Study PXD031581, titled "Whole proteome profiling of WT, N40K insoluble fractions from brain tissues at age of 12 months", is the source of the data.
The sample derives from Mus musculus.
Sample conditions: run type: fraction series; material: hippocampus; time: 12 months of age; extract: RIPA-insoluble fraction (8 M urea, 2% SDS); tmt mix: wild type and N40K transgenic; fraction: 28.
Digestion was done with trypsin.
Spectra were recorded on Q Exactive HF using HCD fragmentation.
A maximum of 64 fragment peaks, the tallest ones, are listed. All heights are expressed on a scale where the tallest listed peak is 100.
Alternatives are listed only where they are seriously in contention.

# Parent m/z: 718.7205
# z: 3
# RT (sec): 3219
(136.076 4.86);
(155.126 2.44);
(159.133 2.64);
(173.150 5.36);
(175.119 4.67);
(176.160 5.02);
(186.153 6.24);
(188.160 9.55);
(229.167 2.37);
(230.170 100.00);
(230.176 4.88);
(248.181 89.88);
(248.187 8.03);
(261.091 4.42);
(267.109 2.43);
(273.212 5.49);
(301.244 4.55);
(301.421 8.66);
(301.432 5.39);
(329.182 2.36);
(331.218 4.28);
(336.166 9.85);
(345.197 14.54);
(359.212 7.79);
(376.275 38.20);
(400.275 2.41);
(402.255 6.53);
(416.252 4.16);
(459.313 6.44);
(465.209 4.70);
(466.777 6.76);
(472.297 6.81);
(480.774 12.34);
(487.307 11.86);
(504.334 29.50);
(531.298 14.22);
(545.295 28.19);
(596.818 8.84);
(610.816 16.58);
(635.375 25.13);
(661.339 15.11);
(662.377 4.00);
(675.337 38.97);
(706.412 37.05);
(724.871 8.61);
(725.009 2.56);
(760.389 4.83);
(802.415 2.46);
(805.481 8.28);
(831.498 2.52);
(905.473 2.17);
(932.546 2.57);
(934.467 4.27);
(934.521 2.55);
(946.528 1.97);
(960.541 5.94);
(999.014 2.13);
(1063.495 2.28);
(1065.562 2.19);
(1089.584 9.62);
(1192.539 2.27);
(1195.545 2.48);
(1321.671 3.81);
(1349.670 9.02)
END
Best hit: (tmt)-DK(tmt)EEEMEVAMQK(tmt)
Chance of being right: 99%
Runners-up: none in contention
Formula: C83[13C]12H159N18[15N]3O30S2; Theoretical neutral mass: 2153.1317 Da; Bonds covered: 10 of 11; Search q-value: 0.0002; Protein's organism: Mus musculus; Measured neutral mass: 2153.140 Da; Order not shown by the fragments: K2-E3
Peak annotations:
230.170 → cleaved tag
261.091 → EM internal
345.197 → b1
376.275 → y1
416.252 → b3^2+
480.774 → b4^2+
487.307 → y2-17
504.334 → y2
545.295 → b5^2+
610.816 → b6^2+
635.375 → y3
675.337 → b7^2+
706.412 → y4
724.871 → b8^2+
760.389 → b9^2+
805.481 → y5
831.498 → b3
905.473 → y11^2+
932.546 → a4
934.521 → y6
960.541 → b4
1065.562 → y7
1089.584 → b5
1321.671 → a7
1349.670 → b7